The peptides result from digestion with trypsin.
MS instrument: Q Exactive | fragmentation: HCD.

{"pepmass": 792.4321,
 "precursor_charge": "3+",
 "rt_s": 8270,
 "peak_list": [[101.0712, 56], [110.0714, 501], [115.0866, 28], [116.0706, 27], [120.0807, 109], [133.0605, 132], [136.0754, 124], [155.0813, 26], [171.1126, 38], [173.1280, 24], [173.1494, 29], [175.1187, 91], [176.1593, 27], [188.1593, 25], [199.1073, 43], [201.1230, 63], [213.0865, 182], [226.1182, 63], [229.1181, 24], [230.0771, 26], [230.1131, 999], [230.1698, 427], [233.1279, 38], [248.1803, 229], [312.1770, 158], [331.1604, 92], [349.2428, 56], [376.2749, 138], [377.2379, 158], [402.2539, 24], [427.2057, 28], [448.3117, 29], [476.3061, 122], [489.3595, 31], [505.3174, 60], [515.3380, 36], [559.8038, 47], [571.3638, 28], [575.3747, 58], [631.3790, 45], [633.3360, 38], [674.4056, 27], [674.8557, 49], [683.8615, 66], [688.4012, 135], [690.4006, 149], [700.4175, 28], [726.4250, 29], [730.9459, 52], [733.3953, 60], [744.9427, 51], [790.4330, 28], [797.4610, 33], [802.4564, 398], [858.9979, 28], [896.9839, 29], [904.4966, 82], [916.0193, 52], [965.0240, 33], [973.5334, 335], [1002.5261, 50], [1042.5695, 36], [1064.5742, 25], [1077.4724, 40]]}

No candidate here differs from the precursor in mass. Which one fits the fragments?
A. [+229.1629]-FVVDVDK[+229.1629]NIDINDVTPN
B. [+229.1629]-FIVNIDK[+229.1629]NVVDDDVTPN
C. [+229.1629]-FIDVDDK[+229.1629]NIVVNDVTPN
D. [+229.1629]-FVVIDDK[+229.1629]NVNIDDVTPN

Candidate A. Matched b and y fragment ions: 15 for A, 6 for B, 7 for C and 9 for D.

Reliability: 99%
Peak annotations: F immonium at 120.0807, y1+ at 133.0605, int TP-CO at 171.1126, int VT-CO at 173.1280, int TP at 199.1073, int VT at 201.1230, y2-NH3+ at 213.0865, int ID at 229.1181, int ND at 230.0771, y2+ at 230.1131, intact tag at 230.1698, y3+ at 331.1604, a1+ at 349.2428, b1+ at 377.2379, a2+ at 448.3117, b2+ at 476.3061, b3+ at 575.3747, b7++ at 631.3790, b8++ at 688.4012, b4+ at 690.4006, int DK[+229.1629]NI at 700.4175, b9++ at 744.9427, b10++ at 802.4564, b11++ at 858.9979, b6+ at 904.4966, b12++ at 916.0193, b13-NH3++ at 965.0240, b13++ at 973.5334